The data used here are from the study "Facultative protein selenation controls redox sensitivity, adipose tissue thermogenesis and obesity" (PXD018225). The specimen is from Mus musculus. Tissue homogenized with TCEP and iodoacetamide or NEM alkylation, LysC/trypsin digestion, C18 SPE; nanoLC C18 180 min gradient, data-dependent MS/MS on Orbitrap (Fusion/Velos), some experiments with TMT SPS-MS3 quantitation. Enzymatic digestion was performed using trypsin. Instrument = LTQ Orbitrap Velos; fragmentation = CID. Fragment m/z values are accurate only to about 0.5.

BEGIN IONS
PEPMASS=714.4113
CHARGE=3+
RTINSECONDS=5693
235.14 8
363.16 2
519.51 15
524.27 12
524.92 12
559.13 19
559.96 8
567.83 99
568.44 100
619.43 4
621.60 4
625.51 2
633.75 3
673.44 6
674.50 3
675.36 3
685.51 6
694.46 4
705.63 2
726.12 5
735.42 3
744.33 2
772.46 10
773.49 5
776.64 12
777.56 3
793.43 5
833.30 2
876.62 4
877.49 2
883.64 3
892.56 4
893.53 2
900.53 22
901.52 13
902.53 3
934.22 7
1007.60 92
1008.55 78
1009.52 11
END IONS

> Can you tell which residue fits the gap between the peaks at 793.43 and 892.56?
The separation is 99.13, consistent with valine (V) at residue mass 99.07.

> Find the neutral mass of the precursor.
Mass (neutral) 2140.212 Da, computed as (m/z − 1.00728) × 3.

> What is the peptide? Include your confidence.
[+229.1629]-FLGFVVDPHQVNVAITR, probability 99%

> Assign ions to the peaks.
673.44  y6
772.46  y7
900.53  y8
519.51  y9 2+
567.83  y10 2+
625.51  y11 2+
694.46  b4
793.43  b5
892.56  b6
1007.60  b7
685.51  b10 2+
674.50  y6 13C
773.49  y7 13C
893.53  b6 13C
901.52  y8 13C

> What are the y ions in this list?
y6, y7, y8, y9, y10 and y11.

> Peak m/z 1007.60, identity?
The ion b7 accounts for m/z 1007.60: the first 7 residues (FLGFVVD), charge 1+.